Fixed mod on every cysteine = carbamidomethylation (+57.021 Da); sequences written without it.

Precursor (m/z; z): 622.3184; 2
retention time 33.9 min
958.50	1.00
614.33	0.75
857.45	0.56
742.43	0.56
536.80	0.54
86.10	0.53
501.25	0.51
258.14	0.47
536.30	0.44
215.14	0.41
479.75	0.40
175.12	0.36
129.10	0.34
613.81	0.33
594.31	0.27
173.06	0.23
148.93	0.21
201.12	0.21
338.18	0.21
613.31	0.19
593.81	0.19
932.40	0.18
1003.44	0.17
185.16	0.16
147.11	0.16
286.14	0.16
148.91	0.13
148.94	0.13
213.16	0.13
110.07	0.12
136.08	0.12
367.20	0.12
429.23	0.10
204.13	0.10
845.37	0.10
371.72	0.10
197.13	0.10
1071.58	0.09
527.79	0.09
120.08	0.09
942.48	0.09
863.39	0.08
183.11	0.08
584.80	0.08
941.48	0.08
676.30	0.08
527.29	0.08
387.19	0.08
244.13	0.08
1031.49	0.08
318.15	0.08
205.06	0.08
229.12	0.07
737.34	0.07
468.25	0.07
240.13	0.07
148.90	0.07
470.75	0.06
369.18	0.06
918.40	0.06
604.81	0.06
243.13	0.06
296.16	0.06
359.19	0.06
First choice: GN[+0.9840]LTDKLYYR, 99%
Formula: C56H86N14O18 | Precursor mass error: -1.8 ppm | Intensity explained: 72% | Bond coverage: 9 of 9 | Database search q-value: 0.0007 | Observed mass: 1242.622 Da
Explained peaks: [(86.10, "immonium L/I"), (136.08, "immonium Y"), (173.06, "b2"), (175.12, "y1"), (197.13, "internal LT-H2O"), (201.12, "internal N[+0.9840]L-CO"), (215.14, "internal LT"), (229.12, "internal N[+0.9840]L"), (244.13, "internal DK"), (258.14, "a3"), (286.14, "b3"), (338.18, "y2"), (359.19, "a4"), (369.18, "b4-H2O"), (371.72, "y5 2+"), (387.19, "b4"), (429.23, "y6 2+"), (470.75, "y7-H2O 2+"), (479.75, "y7 2+"), (501.25, "y3"), (527.29, "y8-H2O 2+"), (527.79, "y8-H2O 2+ iso1"), (536.30, "y8 2+"), (536.80, "y8 2+ iso1"), (584.80, "y9-H2O 2+"), (593.81, "y9 2+"), (594.31, "y9 2+ iso1"), (613.31, "parent-H2O 2+"), (614.33, "y4"), (742.43, "y5"), (857.45, "y6"), (958.50, "y7"), (1071.58, "y8")]

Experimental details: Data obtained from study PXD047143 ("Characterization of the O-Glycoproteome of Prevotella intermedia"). The sample comes from Prevotella intermedia ATCC 25611 = DSM 20706. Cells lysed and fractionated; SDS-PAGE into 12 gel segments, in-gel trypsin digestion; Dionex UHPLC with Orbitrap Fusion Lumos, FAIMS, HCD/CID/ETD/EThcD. Experimental condition: strain: ATCC 25611. Digested with trypsin. The experiment used Orbitrap Fusion Lumos as its mass spectrometer.